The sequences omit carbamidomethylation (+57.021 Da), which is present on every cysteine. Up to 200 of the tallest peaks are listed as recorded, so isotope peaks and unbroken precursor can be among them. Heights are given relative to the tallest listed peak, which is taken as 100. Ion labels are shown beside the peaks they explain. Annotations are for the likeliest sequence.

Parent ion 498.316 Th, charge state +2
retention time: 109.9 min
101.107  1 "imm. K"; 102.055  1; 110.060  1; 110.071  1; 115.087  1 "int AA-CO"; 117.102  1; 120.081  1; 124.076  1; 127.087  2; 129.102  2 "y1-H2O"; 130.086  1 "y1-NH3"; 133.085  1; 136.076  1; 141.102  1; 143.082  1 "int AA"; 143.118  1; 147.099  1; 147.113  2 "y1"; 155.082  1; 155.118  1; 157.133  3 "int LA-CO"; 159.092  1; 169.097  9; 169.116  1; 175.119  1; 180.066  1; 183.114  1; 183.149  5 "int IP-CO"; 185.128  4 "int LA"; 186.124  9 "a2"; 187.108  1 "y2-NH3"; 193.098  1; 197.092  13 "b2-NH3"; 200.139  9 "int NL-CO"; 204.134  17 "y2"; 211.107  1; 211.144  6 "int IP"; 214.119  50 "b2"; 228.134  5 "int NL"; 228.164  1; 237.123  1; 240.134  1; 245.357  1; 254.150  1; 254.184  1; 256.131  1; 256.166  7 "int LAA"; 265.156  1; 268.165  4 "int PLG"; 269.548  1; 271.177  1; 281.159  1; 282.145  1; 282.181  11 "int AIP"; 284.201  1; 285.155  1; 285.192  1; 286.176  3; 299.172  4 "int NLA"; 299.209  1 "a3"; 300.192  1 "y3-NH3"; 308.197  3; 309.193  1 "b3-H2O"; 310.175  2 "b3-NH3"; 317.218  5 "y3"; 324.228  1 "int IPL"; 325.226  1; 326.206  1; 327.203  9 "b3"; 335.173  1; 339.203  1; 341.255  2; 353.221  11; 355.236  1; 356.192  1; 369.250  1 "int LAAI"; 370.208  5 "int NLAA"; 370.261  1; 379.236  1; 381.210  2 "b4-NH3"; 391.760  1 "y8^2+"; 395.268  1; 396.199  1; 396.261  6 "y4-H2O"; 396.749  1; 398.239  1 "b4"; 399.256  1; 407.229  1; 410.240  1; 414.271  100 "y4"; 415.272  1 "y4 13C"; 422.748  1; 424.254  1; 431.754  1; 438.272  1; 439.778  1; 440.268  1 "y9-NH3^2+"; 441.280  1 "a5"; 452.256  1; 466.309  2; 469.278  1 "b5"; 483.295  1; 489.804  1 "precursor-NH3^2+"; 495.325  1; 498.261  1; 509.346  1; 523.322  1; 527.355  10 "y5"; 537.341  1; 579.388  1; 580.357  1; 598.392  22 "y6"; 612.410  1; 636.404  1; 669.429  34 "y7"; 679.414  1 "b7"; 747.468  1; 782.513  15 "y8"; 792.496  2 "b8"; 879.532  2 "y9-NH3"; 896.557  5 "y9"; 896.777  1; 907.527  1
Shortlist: {"VNLAAIPLGK": "99%"}
Chemical formula: C46H82N12O12
Share of listed intensity explained: 85%
Bonds covered: 9 of 9
Protein's organism: Saccharomyces cerevisiae

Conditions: Source species: Saccharomyces cerevisiae. Sample conditions: material: mitochondria. The proteins underwent trypsin digestion. Acquired on Orbitrap Exploris 480.